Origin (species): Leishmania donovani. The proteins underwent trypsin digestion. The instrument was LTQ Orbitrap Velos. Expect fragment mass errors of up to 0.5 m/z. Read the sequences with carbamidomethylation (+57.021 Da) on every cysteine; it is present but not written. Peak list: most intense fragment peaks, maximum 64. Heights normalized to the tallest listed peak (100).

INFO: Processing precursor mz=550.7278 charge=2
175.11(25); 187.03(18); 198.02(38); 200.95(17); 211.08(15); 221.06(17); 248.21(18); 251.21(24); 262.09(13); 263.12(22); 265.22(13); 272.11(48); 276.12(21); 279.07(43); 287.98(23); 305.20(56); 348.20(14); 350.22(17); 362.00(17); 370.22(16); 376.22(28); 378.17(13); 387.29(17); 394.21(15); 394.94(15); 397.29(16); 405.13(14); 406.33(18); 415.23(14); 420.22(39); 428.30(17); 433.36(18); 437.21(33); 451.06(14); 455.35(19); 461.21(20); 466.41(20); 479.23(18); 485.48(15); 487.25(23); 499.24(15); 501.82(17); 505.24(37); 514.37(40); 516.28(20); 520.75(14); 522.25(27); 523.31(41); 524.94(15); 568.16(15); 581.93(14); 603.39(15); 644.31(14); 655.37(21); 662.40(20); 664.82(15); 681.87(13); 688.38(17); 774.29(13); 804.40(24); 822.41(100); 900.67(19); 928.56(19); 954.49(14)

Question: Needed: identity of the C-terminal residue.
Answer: Lysine, K.

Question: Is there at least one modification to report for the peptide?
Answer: Yep: oxidation on M2.

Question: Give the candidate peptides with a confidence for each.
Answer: MM[Oxidation]CELDGTK
Assignment confidence: 0.85
Next best: M[Oxidation]MCELDGTK (0.15)
Positional isomers that this scan does not fully resolve.

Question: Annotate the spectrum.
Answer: 248.21 -> y2; 279.07 -> b2; 305.20 -> y3; 420.22 -> y4; 516.28 -> y5-NH3; 568.16 -> b4; 644.31 -> y6-H2O; 662.40 -> y6; 804.40 -> y7-H2O; 822.41 -> y7; 954.49 -> b8

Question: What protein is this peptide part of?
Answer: phosphopyruvate hydratase (CGC20_38330, A0A3S7WT45), residues 91 to 99; number of other genes with the same peptide: 1.

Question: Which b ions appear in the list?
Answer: b2, b4 and b8.

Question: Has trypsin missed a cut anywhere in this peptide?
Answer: Missed sites: 0.